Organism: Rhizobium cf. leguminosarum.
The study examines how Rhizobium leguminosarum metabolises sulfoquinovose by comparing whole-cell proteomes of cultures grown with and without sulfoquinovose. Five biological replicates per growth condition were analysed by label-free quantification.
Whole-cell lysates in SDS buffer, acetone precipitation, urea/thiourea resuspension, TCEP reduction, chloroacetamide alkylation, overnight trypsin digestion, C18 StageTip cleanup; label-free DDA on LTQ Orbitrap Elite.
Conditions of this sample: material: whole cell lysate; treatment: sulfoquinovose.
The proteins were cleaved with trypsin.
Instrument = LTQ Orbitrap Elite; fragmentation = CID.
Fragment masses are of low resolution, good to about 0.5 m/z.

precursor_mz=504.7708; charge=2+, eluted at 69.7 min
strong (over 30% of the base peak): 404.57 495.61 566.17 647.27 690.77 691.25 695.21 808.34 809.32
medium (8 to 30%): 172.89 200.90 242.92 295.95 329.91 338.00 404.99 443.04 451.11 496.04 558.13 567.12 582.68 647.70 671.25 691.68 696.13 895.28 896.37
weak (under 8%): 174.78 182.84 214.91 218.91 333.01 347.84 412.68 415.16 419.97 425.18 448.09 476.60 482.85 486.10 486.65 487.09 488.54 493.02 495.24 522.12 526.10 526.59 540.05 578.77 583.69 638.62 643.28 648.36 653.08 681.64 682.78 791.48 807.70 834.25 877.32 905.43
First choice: LSIEDLYR, 99%
Calculated monoisotopic mass: 1007.5288 Da
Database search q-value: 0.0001
Precursor neutral mass: 1007.527 Da
Residues whose order the peaks leave open: none
Peak annotations: y2 (338.00), y3 (451.11), y4 (566.17), y5 (695.21), y6 (808.34), y6 2+ (404.57), y7 (895.28), y7 2+ (448.09), b2 (200.90), b4 (443.04), b5 (558.13), b6 (671.25), b7 (834.25), y7-H2O (877.32), b3-H2O (295.95), b4-H2O (425.18), b5-H2O (540.05), a2 (172.89), a4 (415.16), p-H2O 2+ (495.61), y4 isotope (567.12), y5 isotope (696.13), y6 isotope (809.32), y7 isotope (896.37)